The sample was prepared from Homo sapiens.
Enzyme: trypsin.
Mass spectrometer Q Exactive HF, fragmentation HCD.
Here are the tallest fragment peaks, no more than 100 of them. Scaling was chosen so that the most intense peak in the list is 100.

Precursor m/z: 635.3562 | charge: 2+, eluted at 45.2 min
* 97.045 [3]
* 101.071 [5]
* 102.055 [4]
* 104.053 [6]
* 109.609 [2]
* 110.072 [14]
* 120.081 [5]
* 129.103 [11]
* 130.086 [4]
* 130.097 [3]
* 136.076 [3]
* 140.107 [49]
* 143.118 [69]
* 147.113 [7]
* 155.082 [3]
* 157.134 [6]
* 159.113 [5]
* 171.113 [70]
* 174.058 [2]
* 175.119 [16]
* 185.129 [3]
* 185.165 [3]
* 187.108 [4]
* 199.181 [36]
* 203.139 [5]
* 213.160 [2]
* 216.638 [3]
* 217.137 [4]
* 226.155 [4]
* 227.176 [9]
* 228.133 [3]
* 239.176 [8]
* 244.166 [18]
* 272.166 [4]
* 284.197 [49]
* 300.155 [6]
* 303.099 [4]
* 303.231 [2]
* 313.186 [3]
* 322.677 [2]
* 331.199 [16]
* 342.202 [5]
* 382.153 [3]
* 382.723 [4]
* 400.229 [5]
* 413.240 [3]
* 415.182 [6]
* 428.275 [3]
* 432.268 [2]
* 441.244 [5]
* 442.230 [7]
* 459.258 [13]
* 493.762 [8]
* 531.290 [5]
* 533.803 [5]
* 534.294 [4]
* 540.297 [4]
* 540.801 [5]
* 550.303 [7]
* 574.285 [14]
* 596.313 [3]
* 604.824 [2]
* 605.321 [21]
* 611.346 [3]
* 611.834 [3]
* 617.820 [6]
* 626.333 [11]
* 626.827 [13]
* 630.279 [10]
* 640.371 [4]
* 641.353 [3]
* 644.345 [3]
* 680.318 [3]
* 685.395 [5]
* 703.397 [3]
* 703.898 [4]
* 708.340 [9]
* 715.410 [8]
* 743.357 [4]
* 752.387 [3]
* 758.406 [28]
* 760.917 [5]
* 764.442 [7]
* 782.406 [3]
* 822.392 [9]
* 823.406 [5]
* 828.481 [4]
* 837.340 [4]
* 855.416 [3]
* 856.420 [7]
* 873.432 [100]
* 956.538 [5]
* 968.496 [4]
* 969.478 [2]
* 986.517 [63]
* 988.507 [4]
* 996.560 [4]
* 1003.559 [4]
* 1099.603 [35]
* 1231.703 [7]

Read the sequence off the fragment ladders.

The precursor is at m/z 635.3562, its charge is 2+, and its neutral mass is 1268.698 Da.

Take water plus a proton (19.018) as the start and read the y series from the C-terminus:
y1 147.113: +128.095 = K
y2 244.166: +97.053 = P
y3 331.199: +87.033 = S
y4 459.258: +128.059 = Q
y5 574.285: +115.027 = D
y? 758.406: +184.121 = a gap (could be A + L/I, in either order)
y? 873.432: +115.026 = D
y? 986.517: +113.085 = L/I
y? 1099.603: +113.086 = L/I
From the last y ion to the whole peptide (MH+): 170.10 = a gap (could be A + V, or G + L/I, in either order)

Reading the b ions from the N-terminus, with a proton (1.007) as the start:
b2 171.113: +170.106 = a gap (could be A + V, or G + L/I, in either order)
b3 284.197: +113.084 = L/I

Reading, N- to C-terminus: [gap 170.106]LLD[gap 184.121]DQSPK (unresolved stretches are given as masses). I and L are not distinguished.

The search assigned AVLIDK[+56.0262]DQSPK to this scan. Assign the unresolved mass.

170.106 = AV (calculated 170.106)
184.121 = K[+56.0262] (calculated 184.121)
Its calculated mass is 1268.698 Da, and the precursor gives 1268.698.

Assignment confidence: good, 90%
What each peak is: Q immonium (101.071), y1-H2O (129.103), y1-NH3 (130.086), a2 (143.118), y1 (147.113), b2 (171.113), internal-VL-CO (185.165), internal-LI-CO (199.181), internal-VL (213.160), y2-H2O (226.155), internal-LI (227.176), y2 (244.166), b3 (284.197), internal-DK[+56.0262] (300.155), y3-H2O (313.186), y3 (331.199), internal-LID (342.202), internal-IDK[+56.0262] (413.240), internal-DK[+56.0262]D (415.182), y4-H2O (441.244), y4-NH3 (442.230), y4 (459.258), y8(2+) (493.762), y9(2+) (550.303), y5 (574.285), y6 (758.406), y7-H2O (855.416), y7 (873.432), y8 (986.517), y9 (1099.603)